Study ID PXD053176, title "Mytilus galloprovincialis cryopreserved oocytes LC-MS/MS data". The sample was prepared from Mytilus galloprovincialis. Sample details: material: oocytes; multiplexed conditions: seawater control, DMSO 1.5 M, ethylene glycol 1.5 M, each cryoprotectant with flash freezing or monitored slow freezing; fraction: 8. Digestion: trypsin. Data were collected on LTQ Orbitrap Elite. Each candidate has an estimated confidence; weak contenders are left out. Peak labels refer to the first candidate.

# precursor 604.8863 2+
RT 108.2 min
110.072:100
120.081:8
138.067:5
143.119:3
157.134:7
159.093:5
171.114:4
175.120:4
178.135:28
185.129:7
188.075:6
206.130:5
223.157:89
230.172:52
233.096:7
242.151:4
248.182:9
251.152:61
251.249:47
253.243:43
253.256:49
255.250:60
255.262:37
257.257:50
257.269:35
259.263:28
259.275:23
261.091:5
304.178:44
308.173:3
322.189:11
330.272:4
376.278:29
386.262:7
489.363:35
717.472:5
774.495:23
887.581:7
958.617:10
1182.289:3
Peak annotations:
376.278,y1
489.363,y2
717.472,y4
774.495,y5
887.581,y6
958.617,y7
251.152,b2
322.189,b3
304.178,b3-H2O
223.157,a2
143.119,int. LG-CO
157.134,int. LA-CO
171.114,int. LG
185.129,int. LA
242.151,int. ALG
110.072,H immonium
230.172,cleaved tag
Top hit: HLALGLDLK(tmt)
Assignment confidence: near certain, 99%
Formula: C53[13C]4H98N13[15N]O14
Monoisotopic mass: 1207.7491 Da
Bond coverage: 6 of 8
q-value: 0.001
Residues the ladder does not order: H1-L2, L6-D7